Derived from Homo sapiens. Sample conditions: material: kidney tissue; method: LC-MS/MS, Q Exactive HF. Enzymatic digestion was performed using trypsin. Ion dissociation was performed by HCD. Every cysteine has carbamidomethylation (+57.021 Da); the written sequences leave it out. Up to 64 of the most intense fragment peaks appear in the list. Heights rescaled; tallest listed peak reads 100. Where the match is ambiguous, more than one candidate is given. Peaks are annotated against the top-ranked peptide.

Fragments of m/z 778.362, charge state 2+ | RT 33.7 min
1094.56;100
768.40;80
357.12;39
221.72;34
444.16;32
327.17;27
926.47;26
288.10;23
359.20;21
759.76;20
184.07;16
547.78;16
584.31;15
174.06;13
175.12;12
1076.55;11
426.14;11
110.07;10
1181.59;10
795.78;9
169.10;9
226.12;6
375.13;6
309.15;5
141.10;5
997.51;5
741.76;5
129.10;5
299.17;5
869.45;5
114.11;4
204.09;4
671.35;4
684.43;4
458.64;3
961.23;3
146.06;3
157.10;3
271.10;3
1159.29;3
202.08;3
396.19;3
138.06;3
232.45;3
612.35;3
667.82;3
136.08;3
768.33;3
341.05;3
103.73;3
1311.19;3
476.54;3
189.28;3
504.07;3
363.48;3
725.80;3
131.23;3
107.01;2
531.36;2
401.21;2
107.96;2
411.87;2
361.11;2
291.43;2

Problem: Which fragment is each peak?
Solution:
* 175.12 = y1 +R
* 359.20 = y3 +PS
* 584.31 = y5 +PQ
* 671.35 = y6 +S
* 768.40 = y7 +P
* 869.45 = y8 +T
* 926.47 = y9 +G
* 997.51 = y10 +A
* 1094.56 = y11 +P
* 547.78 = y11++
* 1181.59 = y12 +S
* 174.06 = b1 +(+42.01)-M
* 288.10 = b2 +N
* 375.13 = b3 +S
* 1076.55 = y11-H2O
* 357.12 = b3-H2O
* 444.16 = b4-H2O
* 146.06 = a1
* 141.10 = int(PA-CO)
* 169.10 = int(PA)
* 184.07 = int(NS-H2O)
* 202.08 = int(NS)
* 226.12 = int(PQ)
* 327.17 = int(PAGT)

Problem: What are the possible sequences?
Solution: (+42.01)-MNSSPAGTPSPQPSR, probability 99%

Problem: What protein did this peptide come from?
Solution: Serine/threonine-protein kinase Sgk2 (SGK2, Q9HBY8), residues 1 to 15.

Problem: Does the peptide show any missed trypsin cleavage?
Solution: None were missed.

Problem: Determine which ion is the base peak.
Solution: The signal at m/z 1094.56 is annotated y11: the last 11 residues (PAGTPSPQPSR), charge 1+.